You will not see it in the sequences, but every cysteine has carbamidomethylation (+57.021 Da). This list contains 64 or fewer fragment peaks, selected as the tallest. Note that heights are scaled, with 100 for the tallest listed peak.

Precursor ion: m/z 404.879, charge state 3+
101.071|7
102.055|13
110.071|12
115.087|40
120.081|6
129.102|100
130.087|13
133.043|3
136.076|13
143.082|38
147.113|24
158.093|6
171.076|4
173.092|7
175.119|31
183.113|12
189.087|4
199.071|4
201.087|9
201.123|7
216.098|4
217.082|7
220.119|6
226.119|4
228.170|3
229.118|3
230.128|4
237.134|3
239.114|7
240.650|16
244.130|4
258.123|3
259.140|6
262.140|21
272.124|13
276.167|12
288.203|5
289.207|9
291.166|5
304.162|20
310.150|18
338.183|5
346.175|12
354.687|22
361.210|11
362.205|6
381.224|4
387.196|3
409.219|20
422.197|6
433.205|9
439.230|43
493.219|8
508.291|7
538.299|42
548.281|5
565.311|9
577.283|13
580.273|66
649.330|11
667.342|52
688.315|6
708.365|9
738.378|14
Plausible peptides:
- ATHVVQSEVDK: very strong, 99%
Modifications: none; Elemental formula: C51H85N15O19; Calculated monoisotopic mass: 1211.6146 Da; Cleavages seen: 8 of 10; Protein match: ELMO domain-containing protein 2 (ELMOD2, Q8IZ81); Location: 62-72; Species: Homo sapiens; Precursor neutral mass: 1211.615 Da; Residues whose order the peaks leave open: A1-T2, S7-E8
Peak annotations: 101.071: imm. Q | 102.055: imm. E | 110.071: imm. H | 129.102: y1-H2O | 130.087: y1-NH3 | 147.113: y1 | 173.092: b2 | 244.130: y2-H2O | 262.140: y2 | 310.150: b3 | 361.210: y3 | 381.224: a4 | 409.219: b4 | 508.291: b5 | 577.283: y5 | 688.315: y6-NH3

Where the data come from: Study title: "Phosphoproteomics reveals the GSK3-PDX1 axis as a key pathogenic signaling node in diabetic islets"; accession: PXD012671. Species listed for the study: Homo sapiens and Mus musculus. The sample: material: pancreatic islets. The proteins were cleaved with trypsin. Fragmentation was carried out by HCD, with Q Exactive as the instrument.